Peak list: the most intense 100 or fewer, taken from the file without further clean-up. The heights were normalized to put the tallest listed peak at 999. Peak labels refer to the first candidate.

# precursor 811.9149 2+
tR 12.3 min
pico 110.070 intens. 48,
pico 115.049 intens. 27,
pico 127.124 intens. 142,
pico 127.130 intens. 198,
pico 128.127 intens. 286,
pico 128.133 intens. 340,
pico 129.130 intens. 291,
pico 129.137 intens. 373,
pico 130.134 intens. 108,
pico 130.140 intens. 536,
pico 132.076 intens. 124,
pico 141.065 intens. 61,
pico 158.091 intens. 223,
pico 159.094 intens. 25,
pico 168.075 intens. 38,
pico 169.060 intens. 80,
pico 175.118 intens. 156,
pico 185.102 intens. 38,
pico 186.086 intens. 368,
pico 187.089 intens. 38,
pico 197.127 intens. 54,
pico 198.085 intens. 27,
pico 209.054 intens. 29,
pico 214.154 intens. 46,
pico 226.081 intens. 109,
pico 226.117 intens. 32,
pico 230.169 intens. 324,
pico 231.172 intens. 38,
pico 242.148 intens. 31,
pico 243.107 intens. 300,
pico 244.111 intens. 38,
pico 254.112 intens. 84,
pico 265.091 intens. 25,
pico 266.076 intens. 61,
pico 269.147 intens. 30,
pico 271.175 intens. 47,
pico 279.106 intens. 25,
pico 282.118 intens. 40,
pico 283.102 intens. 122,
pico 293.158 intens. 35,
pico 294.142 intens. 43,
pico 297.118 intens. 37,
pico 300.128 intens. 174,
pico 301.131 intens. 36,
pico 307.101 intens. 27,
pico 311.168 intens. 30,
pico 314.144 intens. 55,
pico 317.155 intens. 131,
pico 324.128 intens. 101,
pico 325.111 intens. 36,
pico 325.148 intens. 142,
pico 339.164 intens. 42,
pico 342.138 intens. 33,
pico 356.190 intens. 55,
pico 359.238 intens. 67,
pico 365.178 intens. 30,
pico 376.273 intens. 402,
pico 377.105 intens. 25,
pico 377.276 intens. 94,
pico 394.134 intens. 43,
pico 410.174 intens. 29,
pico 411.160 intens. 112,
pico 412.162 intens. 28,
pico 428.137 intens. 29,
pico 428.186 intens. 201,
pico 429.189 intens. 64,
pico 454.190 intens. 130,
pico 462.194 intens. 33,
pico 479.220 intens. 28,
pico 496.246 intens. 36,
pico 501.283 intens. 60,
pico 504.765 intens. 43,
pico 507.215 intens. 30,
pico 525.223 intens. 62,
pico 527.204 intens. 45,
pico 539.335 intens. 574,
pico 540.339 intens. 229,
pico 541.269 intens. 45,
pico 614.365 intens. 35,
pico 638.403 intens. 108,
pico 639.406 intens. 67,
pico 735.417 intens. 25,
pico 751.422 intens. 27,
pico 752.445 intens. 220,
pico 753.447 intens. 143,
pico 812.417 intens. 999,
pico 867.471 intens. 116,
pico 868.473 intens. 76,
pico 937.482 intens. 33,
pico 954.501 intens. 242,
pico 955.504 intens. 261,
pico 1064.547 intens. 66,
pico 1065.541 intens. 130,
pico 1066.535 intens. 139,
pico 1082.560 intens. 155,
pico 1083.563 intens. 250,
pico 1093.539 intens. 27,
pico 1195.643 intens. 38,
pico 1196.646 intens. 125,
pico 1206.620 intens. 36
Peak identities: 376.273 y1 +K[+229.1629], 539.335 y2 +Y, 638.403 y3 +V, 752.445 y4 +N, 867.471 y5 +D, 954.501 y6 +S, 1082.560 y7 +Q, 1195.643 y8 +I, 186.086 b2 +NA, 300.128 b3 +N, 428.186 b4 +Q, 541.269 b5 +I, 735.417 y4-17, 937.482 y6-17, 1064.547 y7-18, 1065.541 y7-17, 168.075 b2-18, 169.060 b2-17, 282.118 b3-18, 283.102 b3-17, 410.174 b4-18, 411.160 b4-17, 158.091 a2, 214.154 int. QI-28, 242.148 int. QI, 243.107 int. NQ, 314.144 int. ANQ, 356.190 int. NQI, 230.169 cleaved tag, 127.124 reporter, 127.130 reporter, 128.127 reporter, 128.133 reporter, 129.130 reporter, 129.137 reporter, 130.134 reporter, 130.140 reporter, 159.094 a2 13C, 187.089 b2 13C, 231.172 cleaved tag 13C, 244.111 int. NQ 13C, 301.131 b3 13C, 377.276 y1 13C, 412.162 b4-17 13C, 429.189 b4 13C, 540.339 y2 13C, 639.406 y3 13C, 753.447 y4 13C, 868.473 y5 13C, 955.504 y6 13C, 1066.535 y7-17 13C
Sequences that fit:
  NANQIQSDNVYK[+229.1629] - 99%
Mods: a TMT 6/10/11-plex tag on K12
Molecular formula: C66[13C]4H112N19[15N]O24
Precursor error: -6.8 ppm
Intensity explained: 68%
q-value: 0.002

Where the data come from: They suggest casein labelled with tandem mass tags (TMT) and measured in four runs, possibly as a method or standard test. Digestion enzyme: trypsin. Peptides were fragmented with HCD.